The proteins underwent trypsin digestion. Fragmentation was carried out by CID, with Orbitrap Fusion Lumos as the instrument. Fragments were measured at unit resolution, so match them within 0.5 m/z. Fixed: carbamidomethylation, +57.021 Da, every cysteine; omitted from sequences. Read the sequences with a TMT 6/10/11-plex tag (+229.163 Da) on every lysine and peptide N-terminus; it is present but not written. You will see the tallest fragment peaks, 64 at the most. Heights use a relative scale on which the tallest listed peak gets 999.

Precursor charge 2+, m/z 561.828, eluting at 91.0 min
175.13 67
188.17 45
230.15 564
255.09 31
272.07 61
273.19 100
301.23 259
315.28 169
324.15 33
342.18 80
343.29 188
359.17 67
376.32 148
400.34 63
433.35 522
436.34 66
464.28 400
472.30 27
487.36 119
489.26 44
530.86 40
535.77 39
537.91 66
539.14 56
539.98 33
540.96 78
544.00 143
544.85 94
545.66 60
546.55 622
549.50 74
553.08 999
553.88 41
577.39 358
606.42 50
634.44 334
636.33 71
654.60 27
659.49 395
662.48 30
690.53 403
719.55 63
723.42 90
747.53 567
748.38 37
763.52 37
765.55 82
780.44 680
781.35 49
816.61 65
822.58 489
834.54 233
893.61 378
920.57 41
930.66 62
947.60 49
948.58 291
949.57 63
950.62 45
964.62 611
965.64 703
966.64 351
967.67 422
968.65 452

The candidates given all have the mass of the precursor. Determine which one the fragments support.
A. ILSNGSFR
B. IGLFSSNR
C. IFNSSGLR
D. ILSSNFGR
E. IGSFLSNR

Final answer: E, IGSFLSNR.

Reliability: almost certain
Annotated peaks: 175.13 y1; 376.32 y3; 489.26 y4; 636.33 y5; 723.42 y6; 780.44 y7; 343.29 b1; 400.34 b2; 487.36 b3; 634.44 b4; 747.53 b5; 834.54 b6; 948.58 b7; 359.17 y3-NH3; 472.30 y4-NH3; 816.61 b6-H2O; 930.66 b7-H2O; 315.28 a1; 606.42 a4; 719.55 a5; 920.57 a7; 553.08 p-H2O++; 748.38 b5 iso1; 781.35 y7 iso1; 949.57 b7 iso1